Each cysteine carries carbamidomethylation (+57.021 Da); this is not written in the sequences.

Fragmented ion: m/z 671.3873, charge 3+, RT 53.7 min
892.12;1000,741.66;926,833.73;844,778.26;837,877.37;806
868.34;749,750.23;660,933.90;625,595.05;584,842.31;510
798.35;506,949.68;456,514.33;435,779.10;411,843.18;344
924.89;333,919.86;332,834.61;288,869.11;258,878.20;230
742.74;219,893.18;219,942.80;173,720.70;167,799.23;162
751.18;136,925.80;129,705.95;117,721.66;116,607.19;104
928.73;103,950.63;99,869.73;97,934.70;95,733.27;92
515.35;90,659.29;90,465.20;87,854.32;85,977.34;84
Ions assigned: 750.23 is y_14(2+), 928.73 is y_17(2+), 514.33 is b_4, 705.95 is b_12(2+), 741.66 is b_13(2+), 798.35 is b_14(2+), 833.73 is b_15(2+), 877.37 is b_16(2+), 933.90 is b_17(2+), 515.35 is b_4 13C
Leading candidate: RELDVVREQLTAAIASLK
P(correct): 0.95
Formula: C87H154N26O28
Share of listed intensity explained: 38%
Protein: Uncharacterized protein YuaE (yuaE, O32078)
Location: 99-116
Measured neutral mass: 2011.140 Da
Stretches of unproven order: E2-D4, V5-A12

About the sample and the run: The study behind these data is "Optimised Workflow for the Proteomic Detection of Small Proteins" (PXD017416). This one is from Bacillus subtilis subsp. subtilis str. 168. Experimental condition: strain: 168 trp+; material: cells (intracellular proteins); extract: Lys-C digest; method: LTQ Orbitrap Elite, CID. Peptides were fragmented with CID. Fragment m/z values are accurate only to about 0.5.